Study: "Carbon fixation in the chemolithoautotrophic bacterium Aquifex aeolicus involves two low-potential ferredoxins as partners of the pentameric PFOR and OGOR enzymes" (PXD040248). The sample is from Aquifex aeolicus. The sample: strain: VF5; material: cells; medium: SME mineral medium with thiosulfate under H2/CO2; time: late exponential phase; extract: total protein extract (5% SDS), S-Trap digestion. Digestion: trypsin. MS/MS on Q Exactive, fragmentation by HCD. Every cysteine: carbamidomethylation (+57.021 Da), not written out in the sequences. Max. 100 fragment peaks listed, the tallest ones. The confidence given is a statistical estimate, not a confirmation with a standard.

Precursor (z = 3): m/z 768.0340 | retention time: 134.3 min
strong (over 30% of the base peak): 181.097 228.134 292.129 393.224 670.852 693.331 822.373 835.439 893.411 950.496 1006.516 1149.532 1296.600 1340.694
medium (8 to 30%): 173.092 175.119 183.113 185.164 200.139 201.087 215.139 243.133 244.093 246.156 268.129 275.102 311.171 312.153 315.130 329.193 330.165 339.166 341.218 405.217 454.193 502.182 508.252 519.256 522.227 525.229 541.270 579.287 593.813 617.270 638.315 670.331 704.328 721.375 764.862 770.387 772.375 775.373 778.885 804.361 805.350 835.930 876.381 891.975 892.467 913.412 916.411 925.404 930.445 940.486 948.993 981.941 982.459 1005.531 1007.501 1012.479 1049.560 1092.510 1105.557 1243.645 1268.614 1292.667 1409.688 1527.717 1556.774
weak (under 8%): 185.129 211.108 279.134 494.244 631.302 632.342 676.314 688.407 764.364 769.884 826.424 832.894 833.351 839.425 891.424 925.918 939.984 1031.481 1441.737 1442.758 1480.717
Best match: [-17.0265]-QVGADAIHPGYGFLAENADFAR
Match probability: 0.99
Mods: cyclisation to pyroglutamate on the N-terminus; Mass error: -0.6 ppm; Share of listed intensity explained: 43%; Bond coverage: 18 of 21; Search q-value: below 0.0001; Protein's organism: Aquifex aeolicus
Fragment assignments:
175.119: y1 +R
246.156: y2 +A
393.224: y3 +F
508.252: y4 +D
579.287: y5 +A
693.331: y6 +N
822.373: y7 +E
893.411: y8 +A
1527.717: y14
764.364: y14^2
832.894: y15^2 +H
982.459: y18^2 +DAI
211.108: b2 +[-17.0265]-QV
268.129: b3 +G
339.166: b4 +A
454.193: b5 +D
525.229: b6 +A
638.315: b7 +I
775.373: b8 +H
1092.510: b11 +PGY
1149.532: b12 +G
1296.600: b13 +F
1409.688: b14 +L
1480.717: b15 +A
804.361: y7-H2O
805.350: y7-NH3
876.381: y8-NH3
183.113: a2
311.171: a4
228.134: int VGA
244.093: int GAD
315.130: int AEN
764.862: y14^2 isotope
Further peaks fit a co-eluting peptide: YQINIIDTPGHVDFSVEVVR, 3+, precursor 767.73. Ions: b2 292.129, b4 519.256, b5 632.342, y8 950.496, y9 1049.560, y11 1243.645, y12 1340.694, y13 1441.737, y14 1556.774